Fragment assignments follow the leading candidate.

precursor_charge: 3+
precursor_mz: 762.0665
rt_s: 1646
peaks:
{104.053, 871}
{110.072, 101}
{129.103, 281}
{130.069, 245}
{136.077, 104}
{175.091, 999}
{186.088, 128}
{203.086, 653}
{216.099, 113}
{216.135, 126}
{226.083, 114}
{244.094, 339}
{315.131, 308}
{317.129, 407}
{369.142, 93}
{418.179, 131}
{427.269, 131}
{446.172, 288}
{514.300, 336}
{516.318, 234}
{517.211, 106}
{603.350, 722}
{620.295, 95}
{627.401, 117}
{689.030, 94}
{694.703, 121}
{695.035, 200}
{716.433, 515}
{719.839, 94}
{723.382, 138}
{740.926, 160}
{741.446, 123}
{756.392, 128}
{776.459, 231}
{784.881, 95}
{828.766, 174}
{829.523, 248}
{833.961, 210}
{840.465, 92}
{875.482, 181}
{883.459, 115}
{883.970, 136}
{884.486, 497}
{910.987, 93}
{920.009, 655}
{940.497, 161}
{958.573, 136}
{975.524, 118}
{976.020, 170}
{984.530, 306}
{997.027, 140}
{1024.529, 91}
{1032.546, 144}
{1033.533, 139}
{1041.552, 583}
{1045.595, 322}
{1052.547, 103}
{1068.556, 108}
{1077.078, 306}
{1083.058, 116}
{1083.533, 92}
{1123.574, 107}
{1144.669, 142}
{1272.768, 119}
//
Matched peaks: a2 175.091; immonium M 104.053; y7 603.350; y19^2+ 920.009; b2 203.086; y21^2+ 1041.552; y8 716.433; y18^2+ 884.486; b3 317.129; NE internal 244.094; y11-H2O^2+ 514.300; y11 1045.595; ANE internal 315.131; y22^2+ 1077.078; y20^2+ 984.530; b4 446.172; y9 829.523; y6 516.318; y16^2+ 776.459; y17^2+ 833.961; y21^3+ M+1 695.035; y18-H2O^2+ 875.482; y20-NH3^2+ 976.020; y15^2+ 740.926; y21-H2O^2+ 1032.546; y12 1144.669; y10 958.573; a4 418.179; precursor-NH3^3+ 756.392; AN internal 186.088; SK internal 216.135; y21^3+ 694.703; y13 1272.768; y20-H2O^2+ 975.524; NE-H2O internal 226.083; NE-CO internal 216.099; y22-NH3^2+ 1068.556; b5 517.211; immonium H 110.072; b15^2+ 784.881; b12^2+ 620.295; y19-H2O^2+ 910.987
Top hit: MANEATDAHAKVSELISKAGGIA (prob. 0.99)
Modifications: none
Molecular formula: C96H162N28O34S
Theoretical neutral mass: 2283.1529 Da
Explained intensity: 80%
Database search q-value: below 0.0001
Protein match: Spore coat protein CotF-like (DEACI_2497, A0A8S0W3M0)
Location: 43-65
Organism: Acididesulfobacillus acetoxydans
Precursor neutral mass: 2283.178 Da
Order not shown by the fragments: H9-A10, K18-A23

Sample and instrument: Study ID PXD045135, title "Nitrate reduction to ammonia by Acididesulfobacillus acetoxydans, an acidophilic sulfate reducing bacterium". The sample derives from Acididesulfobacillus acetoxydans. Digestion: trypsin. Acquired on Orbitrap Exploris 480 with HCD.